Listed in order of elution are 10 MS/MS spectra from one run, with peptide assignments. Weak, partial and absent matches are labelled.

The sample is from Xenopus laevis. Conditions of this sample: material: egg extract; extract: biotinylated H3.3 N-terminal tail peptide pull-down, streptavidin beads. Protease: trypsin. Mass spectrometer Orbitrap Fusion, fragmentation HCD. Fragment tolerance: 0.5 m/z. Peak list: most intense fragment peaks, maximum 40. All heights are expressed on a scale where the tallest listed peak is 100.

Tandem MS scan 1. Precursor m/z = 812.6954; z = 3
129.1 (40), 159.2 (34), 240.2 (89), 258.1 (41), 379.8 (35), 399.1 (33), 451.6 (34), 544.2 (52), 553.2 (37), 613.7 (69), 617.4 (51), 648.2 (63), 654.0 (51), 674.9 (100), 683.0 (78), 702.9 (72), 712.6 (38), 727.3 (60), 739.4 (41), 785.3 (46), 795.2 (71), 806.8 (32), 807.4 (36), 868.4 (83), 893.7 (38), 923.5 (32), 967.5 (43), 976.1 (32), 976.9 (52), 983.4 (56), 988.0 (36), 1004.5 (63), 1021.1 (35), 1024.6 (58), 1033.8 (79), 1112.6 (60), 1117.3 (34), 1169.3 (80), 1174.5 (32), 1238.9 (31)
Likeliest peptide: VSALNSVHC(triox)EHVEDEGESRYK (confidence 80%); none of these (confidence 20%)
Labelled peaks:
129.1 40 y1-H2O
159.2 34 a2
240.2 89 ?
258.1 41 b3
379.8 35 ?
399.1 33 ?
451.6 34 ?
544.2 52 ?
553.2 37 y4
613.7 69 b11++
617.4 51 ?
648.2 63 ?
654.0 51 ?
674.9 100 y11++
683.0 78 ?
702.9 72 ?
712.6 38 ?
727.3 60 b13++ or y18+++
739.4 41 y6 or y12++
785.3 46 b14++
795.2 71 ?
806.8 32 precursor-H2O+++
807.4 36 ?
868.4 83 y7
893.7 38 ?
923.5 32 ?
967.5 43 ?
976.1 32 ?
976.9 52 y16++ or b18-H2O++
983.4 56 y8
988.0 36 ?
1004.5 63 ?
1021.1 35 ?
1024.6 58 ?
1033.8 79 y17++
1112.6 60 y9
1117.3 34 ?
1169.3 80 y20++
1174.5 32 ?
1238.9 31 ?

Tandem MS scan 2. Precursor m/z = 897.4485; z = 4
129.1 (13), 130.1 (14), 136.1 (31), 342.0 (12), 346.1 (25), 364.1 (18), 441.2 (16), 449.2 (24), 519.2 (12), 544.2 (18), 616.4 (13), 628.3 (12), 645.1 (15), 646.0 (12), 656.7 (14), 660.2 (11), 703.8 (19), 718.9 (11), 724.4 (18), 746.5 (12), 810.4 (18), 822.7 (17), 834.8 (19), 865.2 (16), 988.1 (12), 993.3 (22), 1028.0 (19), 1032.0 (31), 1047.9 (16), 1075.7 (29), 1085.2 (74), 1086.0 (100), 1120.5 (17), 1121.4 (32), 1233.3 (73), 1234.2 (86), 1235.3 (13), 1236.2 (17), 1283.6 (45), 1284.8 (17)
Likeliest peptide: VTYIPDEMATPQAPSQQLQQQPQQQHPQGRR at M+1 (confidence 90%)
Labelled peaks:
129.1 13 ?
130.1 14 ?
136.1 31 imm Y
342.0 12 ?
346.1 25 b3-H2O
364.1 18 b3
441.2 16 ?
449.2 24 ?
519.2 12 ?
544.2 18 ?
616.4 13 y10++
628.3 12 ?
645.1 15 ?
646.0 12 ?
656.7 14 ?
660.2 11 ?
703.8 19 ?
718.9 11 ?
724.4 18 ?
746.5 12 ?
810.4 18 ?
822.7 17 y21+++
834.8 19 ?
865.2 16 y14++ or b16++
988.1 12 ?
993.3 22 y16++
1028.0 19 ?
1032.0 31 ?
1047.9 16 ?
1075.7 29 ?
1085.2 74 y18++
1086.0 100 ?
1120.5 17 y19++
1121.4 32 b10
1233.3 73 y21++
1234.2 86 ?
1235.3 13 ?
1236.2 17 ?
1283.6 45 y22++
1284.8 17 ?

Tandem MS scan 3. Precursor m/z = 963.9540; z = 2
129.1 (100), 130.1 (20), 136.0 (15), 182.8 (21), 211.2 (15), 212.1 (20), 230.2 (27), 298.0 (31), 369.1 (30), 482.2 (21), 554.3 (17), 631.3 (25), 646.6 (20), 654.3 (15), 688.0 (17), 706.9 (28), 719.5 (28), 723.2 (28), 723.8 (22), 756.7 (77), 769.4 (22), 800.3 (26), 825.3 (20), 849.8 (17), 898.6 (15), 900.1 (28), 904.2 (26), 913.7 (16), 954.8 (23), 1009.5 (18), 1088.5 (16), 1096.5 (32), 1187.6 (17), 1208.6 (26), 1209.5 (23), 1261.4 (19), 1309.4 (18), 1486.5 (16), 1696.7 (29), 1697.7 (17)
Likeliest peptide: LLGHWEDSAHDLAIAC(triox)K (confidence 40%); none of these (confidence 60%)
Labelled peaks:
129.1 100 y1-H2O
130.1 20 ?
136.0 15 ?
182.8 21 ?
211.2 15 ?
212.1 20 ?
230.2 27 ?
298.0 31 y2
369.1 30 y3
482.2 21 y4
554.3 17 ?
631.3 25 b11++
646.6 20 ?
654.3 15 ?
688.0 17 b12++
706.9 28 ?
719.5 28 ?
723.2 28 ?
723.8 22 ?
756.7 77 ?
769.4 22 ?
800.3 26 ?
825.3 20 ?
849.8 17 ?
898.6 15 ?
900.1 28 ?
904.2 26 ?
913.7 16 ?
954.8 23 precursor-H2O++
1009.5 18 b9
1088.5 16 ?
1096.5 32 ?
1187.6 17 ?
1208.6 26 ?
1209.5 23 ?
1261.4 19 b11
1309.4 18 ?
1486.5 16 ?
1696.7 29 ?
1697.7 17 ?

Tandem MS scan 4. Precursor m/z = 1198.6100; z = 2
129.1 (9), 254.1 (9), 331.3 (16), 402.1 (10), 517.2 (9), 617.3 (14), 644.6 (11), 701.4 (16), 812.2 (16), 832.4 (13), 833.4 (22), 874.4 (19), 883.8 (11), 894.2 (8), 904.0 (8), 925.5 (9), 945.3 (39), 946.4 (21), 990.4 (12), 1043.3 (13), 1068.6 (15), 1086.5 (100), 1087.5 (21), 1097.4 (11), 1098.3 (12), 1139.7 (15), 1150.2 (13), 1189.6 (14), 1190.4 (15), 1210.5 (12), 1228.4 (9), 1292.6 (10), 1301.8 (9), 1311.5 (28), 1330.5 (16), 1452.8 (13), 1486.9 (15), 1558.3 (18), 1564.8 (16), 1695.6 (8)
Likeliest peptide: LFTFHADIC(triox)TLPDTEKQIKK (confidence 35%); none of these (confidence 65%)
Labelled peaks:
129.1 9 ?
254.1 9 ?
331.3 16 ?
402.1 10 ?
517.2 9 ?
617.3 14 ?
644.6 11 y5
701.4 16 ?
812.2 16 b14++
832.4 13 b7
833.4 22 ?
874.4 19 y7
883.8 11 ?
894.2 8 ?
904.0 8 ?
925.5 9 ?
945.3 39 b8
946.4 21 b8 isotope
990.4 12 ?
1043.3 13 ?
1068.6 15 ?
1086.5 100 y9
1087.5 21 y9 isotope
1097.4 11 ?
1098.3 12 ?
1139.7 15 ?
1150.2 13 ?
1189.6 14 precursor-H2O++
1190.4 15 precursor-NH3++
1210.5 12 ?
1228.4 9 ?
1292.6 10 b11-H2O
1301.8 9 ?
1311.5 28 ?
1330.5 16 ?
1452.8 13 ?
1486.9 15 ?
1558.3 18 ?
1564.8 16 y13
1695.6 8 ?

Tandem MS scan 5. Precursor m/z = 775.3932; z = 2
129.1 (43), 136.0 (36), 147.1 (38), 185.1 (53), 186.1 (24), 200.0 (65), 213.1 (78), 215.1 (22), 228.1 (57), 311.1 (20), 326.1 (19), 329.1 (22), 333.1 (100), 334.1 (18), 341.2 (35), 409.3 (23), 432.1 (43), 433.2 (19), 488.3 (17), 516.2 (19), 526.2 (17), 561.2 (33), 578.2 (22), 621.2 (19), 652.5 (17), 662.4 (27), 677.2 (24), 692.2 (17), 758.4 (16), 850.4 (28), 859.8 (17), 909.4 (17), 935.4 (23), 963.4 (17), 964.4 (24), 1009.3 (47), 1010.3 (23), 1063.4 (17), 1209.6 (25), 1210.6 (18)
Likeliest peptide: IVLTNPVC(triox)TEVGEK (confidence 85%); none of these (confidence 15%)
Labelled peaks:
129.1 43 y1-H2O
136.0 36 ?
147.1 38 y1
185.1 53 a2
186.1 24 ?
200.0 65 ?
213.1 78 b2
215.1 22 ?
228.1 57 ?
311.1 20 ?
326.1 19 b3
329.1 22 ?
333.1 100 y3
334.1 18 ?
341.2 35 ?
409.3 23 b4-H2O
432.1 43 y4
433.2 19 ?
488.3 17 ?
516.2 19 ?
526.2 17 ?
561.2 33 y5
578.2 22 ?
621.2 19 b6-NH3
652.5 17 ?
662.4 27 y6
677.2 24 ?
692.2 17 ?
758.4 16 ?
850.4 28 ?
859.8 17 ?
909.4 17 ?
935.4 23 ?
963.4 17 ?
964.4 24 ?
1009.3 47 y9
1010.3 23 y9 isotope
1063.4 17 ?
1209.6 25 ?
1210.6 18 ?

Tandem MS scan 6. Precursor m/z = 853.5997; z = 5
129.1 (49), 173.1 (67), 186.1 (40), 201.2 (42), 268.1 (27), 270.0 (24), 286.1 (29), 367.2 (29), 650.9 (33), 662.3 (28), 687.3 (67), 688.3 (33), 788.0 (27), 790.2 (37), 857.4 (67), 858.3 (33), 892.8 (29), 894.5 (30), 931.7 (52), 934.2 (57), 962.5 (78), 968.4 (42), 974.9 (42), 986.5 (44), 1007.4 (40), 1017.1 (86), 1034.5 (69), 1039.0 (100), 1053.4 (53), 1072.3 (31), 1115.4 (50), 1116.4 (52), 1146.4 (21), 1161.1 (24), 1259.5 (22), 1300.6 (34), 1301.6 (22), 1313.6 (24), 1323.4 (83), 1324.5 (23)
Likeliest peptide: unassigned

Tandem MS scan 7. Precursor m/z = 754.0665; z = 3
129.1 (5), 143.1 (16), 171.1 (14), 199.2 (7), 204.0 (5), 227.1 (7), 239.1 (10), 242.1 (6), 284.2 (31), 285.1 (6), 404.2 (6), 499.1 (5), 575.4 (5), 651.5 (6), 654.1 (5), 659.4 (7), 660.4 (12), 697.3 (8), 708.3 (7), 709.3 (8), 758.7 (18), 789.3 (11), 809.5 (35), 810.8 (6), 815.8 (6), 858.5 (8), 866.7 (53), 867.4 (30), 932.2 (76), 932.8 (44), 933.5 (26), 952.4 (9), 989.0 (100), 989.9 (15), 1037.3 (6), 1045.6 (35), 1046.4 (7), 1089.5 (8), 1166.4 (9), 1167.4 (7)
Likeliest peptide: GLLLMDTTFRDAHQ(deam)SLLATR (confidence 85%); none of these (confidence 15%)
Labelled peaks:
129.1 5 ?
143.1 16 a2
171.1 14 b2
199.2 7 ?
204.0 5 ?
227.1 7 ?
239.1 10 ?
242.1 6 ?
284.2 31 b3
285.1 6 ?
404.2 6 ?
499.1 5 ?
575.4 5 ?
651.5 6 ?
654.1 5 ?
659.4 7 ?
660.4 12 y6
697.3 8 ?
708.3 7 y12++
709.3 8 ?
758.7 18 y13++
789.3 11 y7
809.5 35 y14++
810.8 6 ?
815.8 6 ?
858.5 8 ?
866.7 53 y15++
867.4 30 ?
932.2 76 y16++
932.8 44 ?
933.5 26 ?
952.4 9 ?
989.0 100 y17++
989.9 15 ?
1037.3 6 ?
1045.6 35 y18++
1046.4 7 ?
1089.5 8 ?
1166.4 9 ?
1167.4 7 ?

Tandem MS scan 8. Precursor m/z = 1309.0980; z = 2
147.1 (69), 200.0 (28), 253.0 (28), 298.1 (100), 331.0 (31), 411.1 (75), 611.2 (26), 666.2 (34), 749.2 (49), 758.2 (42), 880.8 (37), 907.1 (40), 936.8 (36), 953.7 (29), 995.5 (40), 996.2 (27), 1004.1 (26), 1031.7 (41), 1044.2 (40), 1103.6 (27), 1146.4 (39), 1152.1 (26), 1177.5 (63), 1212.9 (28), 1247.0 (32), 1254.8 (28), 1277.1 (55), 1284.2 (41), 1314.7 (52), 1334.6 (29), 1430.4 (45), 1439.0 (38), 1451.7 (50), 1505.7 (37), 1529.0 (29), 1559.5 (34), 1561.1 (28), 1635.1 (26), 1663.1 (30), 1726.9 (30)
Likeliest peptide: no reliable match

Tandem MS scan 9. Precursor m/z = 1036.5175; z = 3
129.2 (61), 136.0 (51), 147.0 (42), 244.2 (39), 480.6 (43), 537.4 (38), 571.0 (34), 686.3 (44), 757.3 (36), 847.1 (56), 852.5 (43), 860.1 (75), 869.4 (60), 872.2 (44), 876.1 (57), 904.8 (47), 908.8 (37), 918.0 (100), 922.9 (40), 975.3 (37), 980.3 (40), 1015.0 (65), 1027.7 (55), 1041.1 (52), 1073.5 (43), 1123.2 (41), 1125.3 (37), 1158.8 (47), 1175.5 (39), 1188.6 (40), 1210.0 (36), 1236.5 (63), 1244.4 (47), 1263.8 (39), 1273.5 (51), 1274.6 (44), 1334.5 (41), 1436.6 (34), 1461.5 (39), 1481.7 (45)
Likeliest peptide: RASGQAFELILSPPSMDAAPDLSITS(ph)PKK (confidence 45%); none of these (confidence 55%)
Labelled peaks:
129.2 61 ?
136.0 51 ?
147.0 42 y1
244.2 39 ?
480.6 43 b9++
537.4 38 b10++
571.0 34 ?
686.3 44 b13++
757.3 36 ?
847.1 56 ?
852.5 43 ?
860.1 75 ?
869.4 60 y16++
872.2 44 ?
876.1 57 ?
904.8 47 ?
908.8 37 ?
918.0 100 y17++
922.9 40 ?
975.3 37 ?
980.3 40 ?
1015.0 65 ?
1027.7 55 ?
1041.1 52 ?
1073.5 43 b10
1123.2 41 ?
1125.3 37 ?
1158.8 47 ?
1175.5 39 ?
1188.6 40 ?
1210.0 36 ?
1236.5 63 y11
1244.4 47 ?
1263.8 39 ?
1273.5 51 b12
1274.6 44 b12 isotope
1334.5 41 ?
1436.6 34 ?
1461.5 39 ?
1481.7 45 b28++

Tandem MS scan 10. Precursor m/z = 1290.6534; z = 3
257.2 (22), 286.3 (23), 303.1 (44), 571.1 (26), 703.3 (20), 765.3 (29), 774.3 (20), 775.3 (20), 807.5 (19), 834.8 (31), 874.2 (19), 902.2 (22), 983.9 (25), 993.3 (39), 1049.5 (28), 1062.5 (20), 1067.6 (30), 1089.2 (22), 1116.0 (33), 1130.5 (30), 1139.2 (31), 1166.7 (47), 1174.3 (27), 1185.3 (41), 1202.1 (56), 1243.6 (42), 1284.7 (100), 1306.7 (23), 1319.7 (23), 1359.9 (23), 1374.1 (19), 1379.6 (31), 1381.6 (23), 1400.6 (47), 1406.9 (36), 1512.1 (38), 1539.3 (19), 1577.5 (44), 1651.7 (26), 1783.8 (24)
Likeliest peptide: LQGRDPVWYQALTQGLN(deam)EDQGKQLQDIATLADQR (confidence 15%); LQ(deam)GRDPVWYQALTQGLNEDQGKQLQDIATLADQR (confidence 15%); LQGRDPVWYQ(deam)ALTQGLNEDQGKQLQDIATLADQR (confidence 5%); LQGRDPVWYQALTQGLNEDQGKQ(deam)LQDIATLADQR (confidence 5%); none of these (confidence 60%)
Labelled peaks (top candidate):
257.2 22 ?
286.3 23 ?
303.1 44 y2
571.1 26 ?
703.3 20 y6
765.3 29 b13++
774.3 20 y7
775.3 20 ?
807.5 19 ?
834.8 31 ?
874.2 19 ?
902.2 22 ?
983.9 25 ?
993.3 39 ?
1049.5 28 ?
1062.5 20 ?
1067.6 30 ?
1089.2 22 ?
1116.0 33 ?
1130.5 30 y10
1139.2 31 y30+++
1166.7 47 ?
1174.3 27 ?
1185.3 41 ?
1202.1 56 ?
1243.6 42 y11 or b10
1284.7 100 precursor-H2O+++
1306.7 23 ?
1319.7 23 ?
1359.9 23 ?
1374.1 19 ?
1379.6 31 ?
1381.6 23 ?
1400.6 47 ?
1406.9 36 ?
1512.1 38 ?
1539.3 19 ?
1577.5 44 ?
1651.7 26 ?
1783.8 24 ?